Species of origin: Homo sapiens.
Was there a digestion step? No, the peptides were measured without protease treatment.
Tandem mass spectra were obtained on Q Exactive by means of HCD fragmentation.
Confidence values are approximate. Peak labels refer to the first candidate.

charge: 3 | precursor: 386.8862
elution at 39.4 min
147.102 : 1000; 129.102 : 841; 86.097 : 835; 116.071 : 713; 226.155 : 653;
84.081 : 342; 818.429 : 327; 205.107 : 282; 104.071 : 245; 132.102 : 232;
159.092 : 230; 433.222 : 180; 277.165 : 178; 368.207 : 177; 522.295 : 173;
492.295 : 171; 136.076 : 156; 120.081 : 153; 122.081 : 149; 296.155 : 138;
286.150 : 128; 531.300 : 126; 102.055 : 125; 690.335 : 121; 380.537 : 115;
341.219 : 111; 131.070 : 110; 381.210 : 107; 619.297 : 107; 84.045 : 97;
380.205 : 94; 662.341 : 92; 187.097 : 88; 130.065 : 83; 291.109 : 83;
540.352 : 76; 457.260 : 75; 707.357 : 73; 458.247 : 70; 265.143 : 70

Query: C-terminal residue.
Proline (P).

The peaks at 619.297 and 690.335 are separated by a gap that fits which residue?
The gap comes to 71.038. The residue that fits is alanine (A), residue mass 71.037.

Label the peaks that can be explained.
y1 = 116.07, y3 = 341.22, y5 = 540.35, b2 = 286.15, b3 = 433.22, b4 = 619.30, b5 = 690.34, b6 = 818.43, b7(2+) = 458.25, b8(2+) = 522.30, y2-18 = 226.16, a5 = 662.34, precursor-17(3+) = 381.21, imm(E-18) = 84.05, imm(K-17) = 84.08, imm(E) = 102.06, imm(F) = 120.08, imm(W) = 159.09

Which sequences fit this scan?
REFWAKPKP
P(correct): 99%
Could also be: -

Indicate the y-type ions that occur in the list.
y1, y3 and y5.

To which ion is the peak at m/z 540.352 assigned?
Assignment for m/z 540.352: y5, i.e. the last 5 residues (AKPKP), charge 1+.

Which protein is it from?
HIG1 domain family member 1A, mitochondrial (HIGD1A, Q9Y241), residues 85 to 93.